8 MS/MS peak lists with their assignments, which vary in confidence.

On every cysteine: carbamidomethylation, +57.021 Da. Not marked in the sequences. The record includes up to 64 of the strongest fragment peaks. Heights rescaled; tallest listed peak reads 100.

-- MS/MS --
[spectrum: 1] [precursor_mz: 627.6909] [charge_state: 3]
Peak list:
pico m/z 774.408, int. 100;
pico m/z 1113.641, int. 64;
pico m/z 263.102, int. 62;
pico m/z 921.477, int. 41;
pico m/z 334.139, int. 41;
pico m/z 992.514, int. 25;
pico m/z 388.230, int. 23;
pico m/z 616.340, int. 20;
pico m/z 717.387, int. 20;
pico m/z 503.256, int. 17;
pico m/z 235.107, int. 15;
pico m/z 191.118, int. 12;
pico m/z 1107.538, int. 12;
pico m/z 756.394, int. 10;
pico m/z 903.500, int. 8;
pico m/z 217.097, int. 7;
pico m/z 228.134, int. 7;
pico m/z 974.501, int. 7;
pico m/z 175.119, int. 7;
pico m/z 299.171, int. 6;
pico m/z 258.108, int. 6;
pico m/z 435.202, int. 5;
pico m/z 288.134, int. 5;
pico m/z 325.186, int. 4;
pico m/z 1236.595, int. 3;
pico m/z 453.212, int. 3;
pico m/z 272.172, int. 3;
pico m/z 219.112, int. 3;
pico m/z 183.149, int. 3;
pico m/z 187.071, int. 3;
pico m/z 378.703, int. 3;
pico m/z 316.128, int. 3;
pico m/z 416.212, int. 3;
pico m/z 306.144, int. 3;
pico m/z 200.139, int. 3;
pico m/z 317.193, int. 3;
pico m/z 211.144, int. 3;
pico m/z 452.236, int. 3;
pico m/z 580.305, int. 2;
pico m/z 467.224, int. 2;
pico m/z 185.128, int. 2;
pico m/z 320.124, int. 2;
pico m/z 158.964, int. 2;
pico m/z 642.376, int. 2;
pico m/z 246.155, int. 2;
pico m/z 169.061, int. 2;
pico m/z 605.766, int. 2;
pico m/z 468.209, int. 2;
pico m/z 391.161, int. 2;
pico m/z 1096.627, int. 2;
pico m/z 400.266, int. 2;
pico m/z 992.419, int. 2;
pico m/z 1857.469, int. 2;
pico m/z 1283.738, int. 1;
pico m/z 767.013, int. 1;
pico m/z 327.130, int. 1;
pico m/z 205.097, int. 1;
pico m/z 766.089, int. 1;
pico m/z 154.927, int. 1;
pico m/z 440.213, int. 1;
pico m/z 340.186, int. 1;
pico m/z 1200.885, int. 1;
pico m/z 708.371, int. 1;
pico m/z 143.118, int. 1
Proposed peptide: EGALNIAVPLEFNLKPR 99%
Precursor error: -0.6 ppm
Marked peaks: {"169.061": "b2-H2O", "175.119": "y1", "187.071": "b2", "258.108": "b3", "272.172": "y2", "400.266": "y3", "467.224": "b5-H2O", "468.209": "b5-NH3", "580.305": "b6-H2O", "642.376": "y11^2", "903.500": "y7", "1113.641": "y9", "1283.738": "y11"}

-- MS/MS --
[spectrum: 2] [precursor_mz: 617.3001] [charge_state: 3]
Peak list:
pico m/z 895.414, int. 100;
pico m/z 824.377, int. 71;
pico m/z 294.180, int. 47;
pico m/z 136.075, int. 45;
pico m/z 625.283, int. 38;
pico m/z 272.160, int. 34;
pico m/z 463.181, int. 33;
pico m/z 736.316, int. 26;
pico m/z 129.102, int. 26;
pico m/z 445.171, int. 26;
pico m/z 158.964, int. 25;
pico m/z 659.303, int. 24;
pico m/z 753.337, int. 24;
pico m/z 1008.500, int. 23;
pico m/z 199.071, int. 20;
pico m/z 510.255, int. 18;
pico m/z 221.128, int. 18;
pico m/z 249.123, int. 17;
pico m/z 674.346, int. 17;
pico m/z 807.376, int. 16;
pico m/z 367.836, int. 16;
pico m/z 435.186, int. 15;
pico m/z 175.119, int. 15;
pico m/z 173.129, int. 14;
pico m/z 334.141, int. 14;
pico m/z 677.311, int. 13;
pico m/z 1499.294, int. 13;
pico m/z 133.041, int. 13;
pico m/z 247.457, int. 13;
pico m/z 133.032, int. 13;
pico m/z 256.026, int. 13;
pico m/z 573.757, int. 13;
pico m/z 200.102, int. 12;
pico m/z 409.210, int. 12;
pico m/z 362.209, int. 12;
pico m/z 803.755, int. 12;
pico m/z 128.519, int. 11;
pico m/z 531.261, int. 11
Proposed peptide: ESYTITFLAAQDTDFK 99%
Precursor error: +0.2 ppm
Marked peaks: {"129.102": "y1-H2O", "136.075": "immonium Y", "199.071": "b2-H2O", "200.102": "internal AQ", "221.128": "internal TF-CO", "249.123": "internal TF", "294.180": "y2", "362.209": "internal ITF", "409.210": "y3", "463.181": "b4-H2O", "510.255": "y4", "625.283": "y5", "677.311": "b6-H2O", "736.316": "y6-NH3", "753.337": "y6", "824.377": "y7", "895.414": "y8", "1008.500": "y9"}

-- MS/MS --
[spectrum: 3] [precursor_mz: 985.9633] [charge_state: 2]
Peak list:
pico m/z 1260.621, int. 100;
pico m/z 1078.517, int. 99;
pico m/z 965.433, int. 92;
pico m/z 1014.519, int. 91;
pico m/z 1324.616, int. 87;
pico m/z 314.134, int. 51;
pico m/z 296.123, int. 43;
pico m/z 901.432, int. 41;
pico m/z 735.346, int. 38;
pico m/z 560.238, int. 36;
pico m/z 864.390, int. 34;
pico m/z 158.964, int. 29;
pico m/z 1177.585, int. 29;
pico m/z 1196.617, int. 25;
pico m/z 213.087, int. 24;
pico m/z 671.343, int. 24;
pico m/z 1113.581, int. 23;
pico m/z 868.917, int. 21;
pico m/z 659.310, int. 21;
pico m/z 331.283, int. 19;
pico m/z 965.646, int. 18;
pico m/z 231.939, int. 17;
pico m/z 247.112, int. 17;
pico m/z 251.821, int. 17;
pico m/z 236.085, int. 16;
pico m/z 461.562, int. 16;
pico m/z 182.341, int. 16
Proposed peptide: FSPDTVM(+15.99)VLTEGM(+15.99)LNER 90%
Precursor error: -0.2 ppm
Marked peaks: {"296.123": "internal PDT-H2O", "314.134": "internal PDT", "560.238": "internal PDTVM(+15.99)", "659.310": "internal PDTVM(+15.99)V", "671.343": "y6-CH4SO", "735.346": "y6", "864.390": "y7", "868.917": "y15^2", "901.432": "y8-CH4SO", "965.433": "y8", "1014.519": "y9-CH4SO", "1078.517": "y9", "1113.581": "y10-CH4SO", "1177.585": "y10", "1260.621": "y11-CH4SO", "1324.616": "y11"}

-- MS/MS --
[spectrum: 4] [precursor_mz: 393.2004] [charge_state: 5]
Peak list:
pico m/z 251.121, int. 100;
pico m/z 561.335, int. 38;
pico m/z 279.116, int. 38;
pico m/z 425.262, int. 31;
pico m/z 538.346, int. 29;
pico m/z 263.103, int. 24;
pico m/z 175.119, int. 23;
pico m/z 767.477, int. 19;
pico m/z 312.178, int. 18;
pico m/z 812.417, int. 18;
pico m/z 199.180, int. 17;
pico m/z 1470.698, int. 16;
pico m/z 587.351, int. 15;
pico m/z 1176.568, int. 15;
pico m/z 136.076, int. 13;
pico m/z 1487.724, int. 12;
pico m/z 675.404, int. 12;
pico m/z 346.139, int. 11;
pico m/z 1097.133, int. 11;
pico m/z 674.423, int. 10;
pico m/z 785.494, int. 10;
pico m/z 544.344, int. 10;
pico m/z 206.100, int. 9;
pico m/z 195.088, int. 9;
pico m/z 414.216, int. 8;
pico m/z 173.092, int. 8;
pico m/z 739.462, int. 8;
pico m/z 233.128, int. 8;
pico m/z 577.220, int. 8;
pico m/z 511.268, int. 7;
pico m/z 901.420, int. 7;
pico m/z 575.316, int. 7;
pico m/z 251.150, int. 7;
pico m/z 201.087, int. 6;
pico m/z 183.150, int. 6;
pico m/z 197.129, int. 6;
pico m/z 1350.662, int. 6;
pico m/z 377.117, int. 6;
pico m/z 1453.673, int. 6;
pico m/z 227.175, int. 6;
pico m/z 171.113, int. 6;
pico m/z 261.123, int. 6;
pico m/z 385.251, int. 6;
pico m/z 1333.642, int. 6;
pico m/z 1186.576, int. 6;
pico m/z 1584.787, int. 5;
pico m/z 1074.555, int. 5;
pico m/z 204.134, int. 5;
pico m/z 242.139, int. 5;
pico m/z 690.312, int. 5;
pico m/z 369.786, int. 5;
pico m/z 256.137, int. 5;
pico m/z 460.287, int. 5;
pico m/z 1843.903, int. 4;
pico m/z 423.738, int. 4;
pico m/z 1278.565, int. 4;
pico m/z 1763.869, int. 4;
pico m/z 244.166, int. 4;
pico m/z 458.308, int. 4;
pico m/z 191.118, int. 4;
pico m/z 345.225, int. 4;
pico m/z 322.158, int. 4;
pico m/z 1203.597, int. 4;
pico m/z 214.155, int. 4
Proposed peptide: TPYIHFENNNGHIIHR 99%
Precursor error: -0.0 ppm
Marked peaks: {"136.076": "immonium Y", "171.113": "a2", "175.119": "y1", "312.178": "y2", "414.216": "internal YIH", "423.738": "y7^2", "425.262": "y3", "511.268": "internal PYIH", "538.346": "y4", "675.404": "y5", "1074.555": "y9", "1186.576": "y10-NH3", "1203.597": "y10", "1333.642": "y11-NH3", "1350.662": "y11", "1470.698": "y12-NH3", "1487.724": "y12", "1763.869": "y14", "1843.903": "y15-NH3"}

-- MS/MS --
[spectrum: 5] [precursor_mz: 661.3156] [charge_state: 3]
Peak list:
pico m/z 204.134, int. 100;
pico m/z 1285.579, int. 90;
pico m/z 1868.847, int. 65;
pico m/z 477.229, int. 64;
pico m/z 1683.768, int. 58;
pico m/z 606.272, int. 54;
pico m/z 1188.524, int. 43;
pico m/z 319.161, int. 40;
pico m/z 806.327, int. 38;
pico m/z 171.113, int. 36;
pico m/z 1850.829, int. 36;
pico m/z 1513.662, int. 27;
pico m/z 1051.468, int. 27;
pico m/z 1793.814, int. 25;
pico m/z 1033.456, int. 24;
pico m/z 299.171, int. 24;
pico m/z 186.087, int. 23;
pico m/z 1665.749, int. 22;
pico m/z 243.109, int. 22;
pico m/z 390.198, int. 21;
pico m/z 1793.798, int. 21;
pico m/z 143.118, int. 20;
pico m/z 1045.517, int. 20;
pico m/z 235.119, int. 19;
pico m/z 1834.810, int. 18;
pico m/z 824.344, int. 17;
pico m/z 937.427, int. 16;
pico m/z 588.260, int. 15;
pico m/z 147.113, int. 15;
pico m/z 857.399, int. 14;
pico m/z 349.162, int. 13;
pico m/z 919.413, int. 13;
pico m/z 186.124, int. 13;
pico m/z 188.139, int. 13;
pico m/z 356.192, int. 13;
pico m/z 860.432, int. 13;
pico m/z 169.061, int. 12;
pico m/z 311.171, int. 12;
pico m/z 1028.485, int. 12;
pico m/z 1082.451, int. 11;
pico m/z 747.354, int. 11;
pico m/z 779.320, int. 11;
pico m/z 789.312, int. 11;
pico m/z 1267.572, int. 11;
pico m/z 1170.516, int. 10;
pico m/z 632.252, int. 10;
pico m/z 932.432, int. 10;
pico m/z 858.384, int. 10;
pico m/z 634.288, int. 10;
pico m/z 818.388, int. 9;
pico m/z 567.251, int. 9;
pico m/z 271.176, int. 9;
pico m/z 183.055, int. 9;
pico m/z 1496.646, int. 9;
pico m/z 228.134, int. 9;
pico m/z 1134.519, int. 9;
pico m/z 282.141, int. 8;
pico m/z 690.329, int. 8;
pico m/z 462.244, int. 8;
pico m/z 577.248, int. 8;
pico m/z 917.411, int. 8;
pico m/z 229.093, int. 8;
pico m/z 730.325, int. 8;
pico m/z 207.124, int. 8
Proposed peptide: unassigned

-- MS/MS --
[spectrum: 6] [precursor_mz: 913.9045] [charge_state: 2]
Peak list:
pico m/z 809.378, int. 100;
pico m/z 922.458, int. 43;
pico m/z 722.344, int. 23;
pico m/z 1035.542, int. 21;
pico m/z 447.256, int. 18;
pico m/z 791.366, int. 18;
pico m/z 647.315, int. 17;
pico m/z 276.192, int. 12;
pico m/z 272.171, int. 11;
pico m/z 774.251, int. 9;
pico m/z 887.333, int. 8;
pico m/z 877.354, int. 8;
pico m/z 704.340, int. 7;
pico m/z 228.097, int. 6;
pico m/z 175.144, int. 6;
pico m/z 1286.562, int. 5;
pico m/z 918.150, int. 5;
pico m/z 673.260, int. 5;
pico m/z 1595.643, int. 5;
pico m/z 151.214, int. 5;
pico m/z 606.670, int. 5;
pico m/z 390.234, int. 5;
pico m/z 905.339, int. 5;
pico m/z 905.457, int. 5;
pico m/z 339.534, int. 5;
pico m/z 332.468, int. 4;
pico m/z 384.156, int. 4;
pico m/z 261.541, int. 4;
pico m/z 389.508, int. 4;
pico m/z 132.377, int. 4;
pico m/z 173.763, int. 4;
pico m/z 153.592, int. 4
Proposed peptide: no peptide assigned

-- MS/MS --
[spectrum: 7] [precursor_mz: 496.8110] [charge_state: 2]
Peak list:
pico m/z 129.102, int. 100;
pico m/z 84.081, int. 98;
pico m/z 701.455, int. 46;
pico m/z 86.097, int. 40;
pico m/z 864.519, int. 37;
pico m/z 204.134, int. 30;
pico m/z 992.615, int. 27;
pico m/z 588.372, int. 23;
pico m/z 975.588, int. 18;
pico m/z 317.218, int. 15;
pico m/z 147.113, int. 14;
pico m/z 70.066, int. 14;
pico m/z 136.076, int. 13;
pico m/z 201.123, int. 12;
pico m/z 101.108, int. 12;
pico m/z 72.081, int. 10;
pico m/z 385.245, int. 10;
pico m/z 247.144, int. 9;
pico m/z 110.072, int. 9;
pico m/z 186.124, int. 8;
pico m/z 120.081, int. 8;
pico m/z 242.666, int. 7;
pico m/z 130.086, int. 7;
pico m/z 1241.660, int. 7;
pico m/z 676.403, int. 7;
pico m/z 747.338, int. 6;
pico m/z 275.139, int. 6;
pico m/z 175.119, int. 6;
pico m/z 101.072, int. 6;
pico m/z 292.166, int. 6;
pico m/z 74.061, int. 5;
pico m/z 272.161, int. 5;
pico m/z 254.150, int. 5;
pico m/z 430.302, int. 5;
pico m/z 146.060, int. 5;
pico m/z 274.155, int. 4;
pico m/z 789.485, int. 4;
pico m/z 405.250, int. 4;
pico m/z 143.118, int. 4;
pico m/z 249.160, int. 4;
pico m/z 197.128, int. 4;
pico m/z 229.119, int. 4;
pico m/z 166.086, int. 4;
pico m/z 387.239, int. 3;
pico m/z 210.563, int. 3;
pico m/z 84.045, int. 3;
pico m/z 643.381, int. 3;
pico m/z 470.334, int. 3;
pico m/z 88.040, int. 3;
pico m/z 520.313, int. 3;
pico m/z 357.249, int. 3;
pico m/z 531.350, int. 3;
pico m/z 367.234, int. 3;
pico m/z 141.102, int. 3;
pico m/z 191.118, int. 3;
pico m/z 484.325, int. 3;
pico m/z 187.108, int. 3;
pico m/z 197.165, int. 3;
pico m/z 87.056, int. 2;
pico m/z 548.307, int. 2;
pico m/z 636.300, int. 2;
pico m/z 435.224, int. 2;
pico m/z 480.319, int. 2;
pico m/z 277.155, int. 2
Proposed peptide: none found

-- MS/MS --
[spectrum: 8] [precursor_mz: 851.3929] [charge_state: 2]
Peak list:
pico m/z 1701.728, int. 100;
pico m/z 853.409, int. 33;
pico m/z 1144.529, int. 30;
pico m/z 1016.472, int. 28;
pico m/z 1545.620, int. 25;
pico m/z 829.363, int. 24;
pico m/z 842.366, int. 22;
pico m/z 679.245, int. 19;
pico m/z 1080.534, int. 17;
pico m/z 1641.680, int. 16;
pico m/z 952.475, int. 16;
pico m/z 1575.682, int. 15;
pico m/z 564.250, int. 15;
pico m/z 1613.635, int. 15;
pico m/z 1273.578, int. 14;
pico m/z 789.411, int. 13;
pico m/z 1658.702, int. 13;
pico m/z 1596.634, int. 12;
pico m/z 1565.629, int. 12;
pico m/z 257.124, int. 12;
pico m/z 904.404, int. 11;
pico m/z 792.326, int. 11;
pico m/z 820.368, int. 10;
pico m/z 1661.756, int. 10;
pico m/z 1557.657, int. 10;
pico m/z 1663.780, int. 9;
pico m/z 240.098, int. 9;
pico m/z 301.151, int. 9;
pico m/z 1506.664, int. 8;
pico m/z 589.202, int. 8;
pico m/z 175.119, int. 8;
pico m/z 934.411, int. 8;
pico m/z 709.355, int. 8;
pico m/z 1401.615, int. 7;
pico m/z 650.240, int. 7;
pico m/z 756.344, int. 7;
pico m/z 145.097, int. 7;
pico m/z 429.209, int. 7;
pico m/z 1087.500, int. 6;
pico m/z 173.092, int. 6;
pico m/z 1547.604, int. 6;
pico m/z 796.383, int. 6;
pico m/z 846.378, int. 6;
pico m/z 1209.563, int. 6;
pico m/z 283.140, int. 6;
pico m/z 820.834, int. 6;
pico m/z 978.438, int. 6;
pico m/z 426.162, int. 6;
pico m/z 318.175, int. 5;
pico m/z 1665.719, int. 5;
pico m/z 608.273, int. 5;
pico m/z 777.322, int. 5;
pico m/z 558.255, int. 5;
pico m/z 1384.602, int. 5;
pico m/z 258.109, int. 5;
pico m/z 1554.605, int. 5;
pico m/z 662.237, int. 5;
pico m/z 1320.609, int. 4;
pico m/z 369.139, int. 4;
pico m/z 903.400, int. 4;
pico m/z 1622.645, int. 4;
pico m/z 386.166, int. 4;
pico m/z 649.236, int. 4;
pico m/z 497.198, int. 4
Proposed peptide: no confident match

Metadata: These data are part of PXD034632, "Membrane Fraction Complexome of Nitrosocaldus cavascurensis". Sample: Candidatus Nitrosocaldus cavascurensis. The study investigates the subunit composition of the archaeal ammonia monooxygenase (AMO) complex using blue-native PAGE complexome profiling of membrane protein complexes. This dataset covers the thermophilic ammonia-oxidizing archaeon Nitrosocaldus cavascurensis, grown as a bioreactor batch culture; selected gel bands from one membrane preparation were analysed by mass spectrometry. The digesting enzyme was trypsin. Instrument | Q Exactive HF. These are deconvoluted peaks, so an ion of higher charge, the precursor included, can appear at its 1+ m/z.